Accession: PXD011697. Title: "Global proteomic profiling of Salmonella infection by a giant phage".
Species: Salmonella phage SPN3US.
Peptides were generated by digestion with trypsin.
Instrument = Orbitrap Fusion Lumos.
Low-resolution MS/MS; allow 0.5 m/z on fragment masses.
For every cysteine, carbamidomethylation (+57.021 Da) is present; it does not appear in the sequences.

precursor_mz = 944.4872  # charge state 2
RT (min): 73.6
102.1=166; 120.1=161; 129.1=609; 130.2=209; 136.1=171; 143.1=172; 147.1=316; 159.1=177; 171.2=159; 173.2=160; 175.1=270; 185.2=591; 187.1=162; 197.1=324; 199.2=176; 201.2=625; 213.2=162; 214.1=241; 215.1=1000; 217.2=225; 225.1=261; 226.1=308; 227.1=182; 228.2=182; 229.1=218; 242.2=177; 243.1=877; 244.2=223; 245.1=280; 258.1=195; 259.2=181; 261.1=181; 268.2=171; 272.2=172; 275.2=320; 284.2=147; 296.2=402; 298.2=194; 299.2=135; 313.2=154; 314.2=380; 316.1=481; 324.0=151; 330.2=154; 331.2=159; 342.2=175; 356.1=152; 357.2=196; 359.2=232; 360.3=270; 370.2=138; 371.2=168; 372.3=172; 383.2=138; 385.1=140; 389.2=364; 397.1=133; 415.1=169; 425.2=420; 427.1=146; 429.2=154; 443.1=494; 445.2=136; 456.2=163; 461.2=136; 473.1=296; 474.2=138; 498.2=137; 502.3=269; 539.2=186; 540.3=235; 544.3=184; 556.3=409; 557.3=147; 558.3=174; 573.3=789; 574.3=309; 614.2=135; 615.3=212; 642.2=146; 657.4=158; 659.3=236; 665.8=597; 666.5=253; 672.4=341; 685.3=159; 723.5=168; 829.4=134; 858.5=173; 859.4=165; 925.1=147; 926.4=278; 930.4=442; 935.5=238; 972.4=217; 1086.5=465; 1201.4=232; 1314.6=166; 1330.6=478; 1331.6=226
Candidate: Q(+0.98)LAEDPFNNWVALNKK
Certainty: 99%
Also possible: none close
Chemical formula: C86H130N22O26 | Calculated mass: 1886.9527 Da | Error: +3.8 ppm | Explained intensity: 46% | Cleavages seen: 13 of 15 | Measured neutral mass: 1886.960 Da | Residues whose order the peaks leave open: Q1-L2, P6-F7
Annotated peaks:
215.1 → a2
243.1 → b2
573.3 → y5
129.1 → y1-H2O
665.8 → y11++
443.1 → b4
1330.6 → y11
1086.5 → y9
425.2 → b4-H2O
296.2 → b3-H2O
314.2 → b3
389.2 → y3
672.4 → y6
275.2 → y2
147.1 → y1
574.3 → y5 isotope
226.1 → b2-NH3
502.3 → y4
225.1 → b2-H2O
935.5 → precursor-H2O++
540.3 → b5-H2O
1331.6 → y11 isotope
972.4 → y8
258.1 → y2-NH3
159.1 → W immonium
558.3 → b5
858.5 → y7
372.3 → y3-NH3
415.1 → a4
723.5 → y12++
371.2 → y3-H2O
102.1 → a1
120.1 → F immonium